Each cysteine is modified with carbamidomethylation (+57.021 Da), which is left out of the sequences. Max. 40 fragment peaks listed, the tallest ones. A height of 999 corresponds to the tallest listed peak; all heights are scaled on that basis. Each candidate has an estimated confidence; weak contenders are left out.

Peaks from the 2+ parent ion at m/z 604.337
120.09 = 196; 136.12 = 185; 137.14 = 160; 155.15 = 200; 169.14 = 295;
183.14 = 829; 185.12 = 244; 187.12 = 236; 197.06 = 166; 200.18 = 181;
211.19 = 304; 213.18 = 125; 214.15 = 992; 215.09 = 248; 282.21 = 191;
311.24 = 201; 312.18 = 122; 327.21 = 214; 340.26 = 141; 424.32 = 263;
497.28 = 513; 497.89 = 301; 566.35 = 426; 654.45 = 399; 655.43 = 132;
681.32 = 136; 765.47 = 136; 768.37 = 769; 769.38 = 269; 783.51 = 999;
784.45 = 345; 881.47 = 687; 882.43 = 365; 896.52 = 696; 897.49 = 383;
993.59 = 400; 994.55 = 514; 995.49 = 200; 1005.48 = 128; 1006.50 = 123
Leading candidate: VDPLETELGVK(+8) (prob. 99%)
Formula: C47[13C]6H90N10[15N]2O19 | Bonds covered: 7 of 10 | Protein's organism: Homo sapiens | Residues whose order the peaks leave open: V1-D2, T6-E7, G9-V10
Marked peaks: 155.15 y(1), 187.12 a(2), 197.06 b(2)-18, 215.09 b(2), 311.24 y(3), 312.18 b(3), 424.32 y(4), 497.28 y(9)^2, 654.45 y(6), 765.47 y(7)-18, 783.51 y(7), 896.52 y(8), 993.59 y(9)

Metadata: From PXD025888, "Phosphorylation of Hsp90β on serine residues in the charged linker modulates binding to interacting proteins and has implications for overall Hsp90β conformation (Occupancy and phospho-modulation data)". This one is from Homo sapiens. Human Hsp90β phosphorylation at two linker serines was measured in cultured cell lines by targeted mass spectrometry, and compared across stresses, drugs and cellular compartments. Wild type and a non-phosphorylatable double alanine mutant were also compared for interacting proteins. The measurements were made on Orbitrap Fusion. Fragments were measured at unit resolution, so match them within 0.5 m/z.